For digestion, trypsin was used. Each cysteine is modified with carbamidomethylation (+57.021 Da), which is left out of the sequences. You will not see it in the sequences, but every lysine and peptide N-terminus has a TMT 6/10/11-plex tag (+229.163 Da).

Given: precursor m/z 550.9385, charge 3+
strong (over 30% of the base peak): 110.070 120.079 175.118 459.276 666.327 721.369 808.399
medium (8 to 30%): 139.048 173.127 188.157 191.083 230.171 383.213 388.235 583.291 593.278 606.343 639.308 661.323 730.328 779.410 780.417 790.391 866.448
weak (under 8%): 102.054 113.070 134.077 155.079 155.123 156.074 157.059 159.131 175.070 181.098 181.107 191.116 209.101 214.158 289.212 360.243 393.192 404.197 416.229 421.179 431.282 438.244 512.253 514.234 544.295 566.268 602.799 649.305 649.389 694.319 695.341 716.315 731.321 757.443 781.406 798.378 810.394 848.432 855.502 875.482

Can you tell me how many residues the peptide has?
The peptide is 13 residues long.

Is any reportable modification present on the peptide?
The answer is yes: oxidation on M8.

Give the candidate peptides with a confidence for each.
SAAFDSIM[+15.9949]AEHAR [99%]

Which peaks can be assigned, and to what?
102.054 is E immonium | 110.070 is H immonium | 120.079 is F immonium | 175.118 is y1+ | 181.107 is int HA-CO | 209.101 is int HA | 230.171 is cleaved tag | 360.243 is a2+ | 383.213 is y3+ | 388.235 is b2+ | 431.282 is a3+ | 459.276 is b3+ | 512.253 is y4+ | 514.234 is y9-H2O++ | 566.268 is y5-NH3+ | 583.291 is y5+ | 606.343 is b4+ | 666.327 is y6-CH4SO+ | 694.319 is b11-H2O++ | 721.369 is b5+ | 730.328 is y6+ | 779.410 is y7-CH4SO+ | 790.391 is b6-H2O+ | 808.399 is b6+ | 866.448 is y8-CH4SO+